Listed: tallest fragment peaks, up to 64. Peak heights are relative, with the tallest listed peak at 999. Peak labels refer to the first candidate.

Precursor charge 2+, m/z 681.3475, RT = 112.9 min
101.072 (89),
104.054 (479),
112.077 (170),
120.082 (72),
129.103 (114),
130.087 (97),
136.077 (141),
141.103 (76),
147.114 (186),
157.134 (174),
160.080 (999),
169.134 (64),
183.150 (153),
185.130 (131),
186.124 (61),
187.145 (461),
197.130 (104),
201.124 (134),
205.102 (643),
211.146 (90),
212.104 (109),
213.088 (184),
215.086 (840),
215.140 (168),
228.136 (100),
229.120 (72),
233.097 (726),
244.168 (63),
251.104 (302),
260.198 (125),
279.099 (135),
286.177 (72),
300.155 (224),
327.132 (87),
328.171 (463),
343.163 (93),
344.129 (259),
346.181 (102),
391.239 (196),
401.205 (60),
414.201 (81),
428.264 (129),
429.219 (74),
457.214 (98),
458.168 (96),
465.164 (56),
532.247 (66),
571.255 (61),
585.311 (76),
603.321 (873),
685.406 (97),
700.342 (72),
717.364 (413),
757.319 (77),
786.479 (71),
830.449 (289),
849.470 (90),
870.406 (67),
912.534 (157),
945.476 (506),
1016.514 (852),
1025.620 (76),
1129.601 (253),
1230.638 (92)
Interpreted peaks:
603.321,y(5)
1016.514,y(9)
215.086,b(2)-H2O
233.097,b(2)
205.102,a(2)
945.476,y(8)
104.054,imm(M)
328.171,b(3)-H2O
187.145,internal TI-CO
717.364,y(6)
830.449,y(7)
344.129,internal PDM
1129.601,y(10)
300.155,internal IAD
391.239,y(3)
147.114,y(1)
213.088,internal PD
157.134,internal IA-CO
215.140,internal TI
201.124,internal DI-CO
185.130,internal IA
260.198,y(2)
129.103,y(1)-H2O
212.104,internal NP
197.130,internal TI-H2O
346.181,b(3)
228.136,internal IN
457.214,internal PDML
130.087,y(1)-NH3
343.163,internal DIN
1230.638,y(11)
327.132,internal NPD
414.201,internal ADIN
585.311,y(5)-H2O
229.120,internal DI
700.342,y(6)-NH3
286.177,internal TIA
532.247,b(5)
401.205,internal TIAD
Match: MTIADINPDMLK (prob. 99%)
PTMs: none
Calculated monoisotopic mass: 1360.6731 Da
Share of listed intensity explained: 74%
Bonds covered: 10 of 11
Measured neutral mass: 1360.680 Da

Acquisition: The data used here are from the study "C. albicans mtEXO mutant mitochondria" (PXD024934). The biological source of the sample is Candida albicans. Sample details: material: isolated mitochondria; extract: FASP trypsin digest. The digest was prepared with trypsin. MS/MS on LTQ Orbitrap Elite, fragmentation by HCD.